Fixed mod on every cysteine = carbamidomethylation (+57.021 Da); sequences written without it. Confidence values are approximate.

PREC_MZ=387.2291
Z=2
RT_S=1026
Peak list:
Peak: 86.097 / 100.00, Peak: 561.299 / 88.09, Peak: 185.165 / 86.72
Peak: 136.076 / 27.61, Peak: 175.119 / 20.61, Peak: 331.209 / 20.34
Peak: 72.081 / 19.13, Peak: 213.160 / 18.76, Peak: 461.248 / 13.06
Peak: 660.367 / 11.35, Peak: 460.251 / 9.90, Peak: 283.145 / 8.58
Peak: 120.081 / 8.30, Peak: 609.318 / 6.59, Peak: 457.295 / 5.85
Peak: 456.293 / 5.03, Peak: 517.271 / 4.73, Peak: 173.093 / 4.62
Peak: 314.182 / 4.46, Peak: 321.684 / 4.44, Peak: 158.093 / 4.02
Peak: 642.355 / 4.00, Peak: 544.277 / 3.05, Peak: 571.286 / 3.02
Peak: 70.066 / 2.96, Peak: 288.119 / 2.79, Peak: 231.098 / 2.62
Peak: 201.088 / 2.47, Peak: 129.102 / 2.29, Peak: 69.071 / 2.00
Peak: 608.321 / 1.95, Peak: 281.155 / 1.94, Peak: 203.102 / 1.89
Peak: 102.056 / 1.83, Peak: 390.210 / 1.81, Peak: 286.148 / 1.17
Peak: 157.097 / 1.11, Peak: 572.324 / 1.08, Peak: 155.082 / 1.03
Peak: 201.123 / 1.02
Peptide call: IVTEGVR
Match confidence: confident
Other contenders: none found
Monoisotopic mass: 772.4443 Da; Mass error: -0.8 ppm; Share of listed intensity explained: 80%; Bond coverage: 5 of 6; Residues whose order the peaks leave open: G5-V6
Explained peaks: 175.119 (y1), 331.209 (y3), 460.251 (y4), 561.299 (y5), 281.155 (y5²⁺), 660.367 (y6), 213.160 (b2), 158.093 (y1-NH3), 314.182 (y3-NH3), 544.277 (y5-NH3), 642.355 (y6-H2O), 321.684 (y6-H2O²⁺), 185.165 (a2), 129.102 (int(GV-CO)), 157.097 (int(GV)), 201.123 (int(VT)), 203.102 (int(TE-CO)), 231.098 (int(TE)), 288.119 (int(TEG)), 72.081 (imm V), 86.097 (imm L/I), 102.056 (imm E)

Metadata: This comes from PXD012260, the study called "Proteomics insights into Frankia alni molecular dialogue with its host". The specimen is from Frankia alni ACN14a. Experimental condition: strain: ACN14a. Enzymatic digestion was performed using trypsin. Mass spectrometer: Q Exactive.